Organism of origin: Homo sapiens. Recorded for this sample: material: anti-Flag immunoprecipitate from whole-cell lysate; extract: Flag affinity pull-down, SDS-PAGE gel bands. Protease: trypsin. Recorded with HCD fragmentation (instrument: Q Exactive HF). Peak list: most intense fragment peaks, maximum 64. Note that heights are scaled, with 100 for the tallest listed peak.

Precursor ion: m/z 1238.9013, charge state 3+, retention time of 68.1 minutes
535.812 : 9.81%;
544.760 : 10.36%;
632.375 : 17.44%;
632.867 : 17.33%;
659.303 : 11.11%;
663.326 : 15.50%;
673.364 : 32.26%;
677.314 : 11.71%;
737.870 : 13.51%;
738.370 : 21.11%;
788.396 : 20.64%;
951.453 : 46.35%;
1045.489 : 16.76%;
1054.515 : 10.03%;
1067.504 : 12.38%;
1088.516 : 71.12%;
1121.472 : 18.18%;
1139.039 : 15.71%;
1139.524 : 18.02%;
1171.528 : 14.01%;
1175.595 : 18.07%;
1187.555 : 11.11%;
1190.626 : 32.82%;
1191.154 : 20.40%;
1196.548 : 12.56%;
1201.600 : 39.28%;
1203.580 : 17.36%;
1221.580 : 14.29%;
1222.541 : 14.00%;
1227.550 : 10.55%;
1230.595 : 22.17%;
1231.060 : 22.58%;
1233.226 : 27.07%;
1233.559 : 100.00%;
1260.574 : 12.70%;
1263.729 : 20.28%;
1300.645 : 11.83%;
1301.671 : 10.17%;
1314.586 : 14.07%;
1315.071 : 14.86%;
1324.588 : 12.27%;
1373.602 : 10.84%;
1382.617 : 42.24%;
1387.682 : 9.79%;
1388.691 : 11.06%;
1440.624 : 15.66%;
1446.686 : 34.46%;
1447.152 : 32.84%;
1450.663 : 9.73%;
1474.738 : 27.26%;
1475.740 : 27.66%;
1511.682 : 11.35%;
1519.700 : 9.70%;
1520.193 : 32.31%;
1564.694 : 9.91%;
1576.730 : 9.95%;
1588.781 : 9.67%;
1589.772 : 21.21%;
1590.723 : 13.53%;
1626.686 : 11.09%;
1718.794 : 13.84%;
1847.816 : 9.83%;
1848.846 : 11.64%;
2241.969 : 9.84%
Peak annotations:
544.760 y9++
659.303 b6-H2O
673.364 y6
677.314 b6
737.870 y13++
738.370 y13++ M+1
788.396 y7
951.453 y8
1045.489 y18++
1067.504 b9
1088.516 y9
1196.548 b10
1201.600 y10
1233.226 p-NH3+++
1233.559 p-NH3+++ M+1
1300.645 y11
1324.588 y23++
1373.602 b24-H2O++
1382.617 b24++
1387.682 y12
1388.691 y12 M+1
1474.738 y13
1475.740 y13 M+1
1519.700 y26++
1520.193 y26++ M+1
1589.772 y14
1718.794 y15
1847.816 y16
Assignment: FGTEELFKDENEGENKEEDSSVIHYDNEAIAR
Estimated probability: 90%
Modified residues: none
Molecular formula: C158H236N42O62
Calculated monoisotopic mass: 3713.6605 Da
Mass error: +5.8 ppm
Intensity explained: 55%
Bond coverage: 15 of 31
Protein match: Chromodomain-helicase-DNA-binding protein 3 (CHD3, Q12873)
Position in protein: 1231-1262
Protein's organism: Homo sapiens
Neutral mass: 3713.682 Da
Order not fixed by the main ion series: F1-L6, F7-D9, N11-E14, N15-K16, N27-R32